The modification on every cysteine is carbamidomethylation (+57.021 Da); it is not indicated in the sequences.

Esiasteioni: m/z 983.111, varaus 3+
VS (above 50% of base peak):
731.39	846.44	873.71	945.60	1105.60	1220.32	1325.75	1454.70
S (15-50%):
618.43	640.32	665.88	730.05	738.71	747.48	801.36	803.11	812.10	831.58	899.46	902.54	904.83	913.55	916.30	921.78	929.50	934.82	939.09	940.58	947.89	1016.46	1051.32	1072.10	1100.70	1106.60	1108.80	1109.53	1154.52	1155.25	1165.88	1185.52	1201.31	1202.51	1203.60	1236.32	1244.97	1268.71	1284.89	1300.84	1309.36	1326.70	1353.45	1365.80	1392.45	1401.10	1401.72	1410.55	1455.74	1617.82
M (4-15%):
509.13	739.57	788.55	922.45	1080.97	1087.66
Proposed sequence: KNHEMFEGNDKYEGYCVDLASEIAK
Estimated confidence: 99%
PTMs: only the fixed ones | Molecular formula: C127H191N33O44S2 | Monoisotopic mass: 2946.3164 Da | Backbone bonds with an ion: 21 of 24 | Precursor neutral mass: 2946.311 Da
Peak labels: 509.13 = b4, 618.43 = y6, 640.32 = b5, 665.88 = b11²⁺, 731.39 = y7, 747.48 = b12²⁺, 801.36 = b20³⁺ or y14-NH3²⁺, 812.10 = b13²⁺, 831.58 = b14-H2O²⁺, 846.44 = y8, 873.71 = y15²⁺, 899.46 = b7-NH3, 902.54 = y23³⁺, 916.30 = b7, 940.58 = y24³⁺, 945.60 = y9, 1016.46 = y18²⁺, 1051.32 = b17²⁺, 1072.10 = y19-H2O²⁺, 1080.97 = y19²⁺, 1087.66 = y10-H2O or b9, 1105.60 = y10, 1106.60 = y10 isotope, 1154.52 = y20²⁺, 1165.88 = b19²⁺, 1185.52 = b10-NH3, 1201.31 = b20²⁺, 1202.51 = b10, 1203.60 = b10 isotope, 1220.32 = y21²⁺, 1244.97 = b21²⁺, 1268.71 = y11, 1284.89 = y22²⁺, 1309.36 = b22²⁺, 1325.75 = y12, 1326.70 = y12 isotope, 1353.45 = y23²⁺, 1365.80 = b23²⁺, 1401.10 = b24²⁺ or y24-H2O²⁺, 1410.55 = y24²⁺, 1454.70 = y13, 1455.74 = y13 isotope, 1617.82 = y14

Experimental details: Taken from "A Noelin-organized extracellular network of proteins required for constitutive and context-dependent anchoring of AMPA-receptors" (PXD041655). Organisms in this study: Mus musculus and Rattus norvegicus. The sample: method: Orbitrap Elite, nanoLC-MS/MS, CID top-10, positive; genotype: wild type; treatment: affinity purification with anti-His-tag antibody. The enzyme used for digestion was trypsin. Fragment ions were generated by CID. Fragment m/z values are accurate only to about 0.5.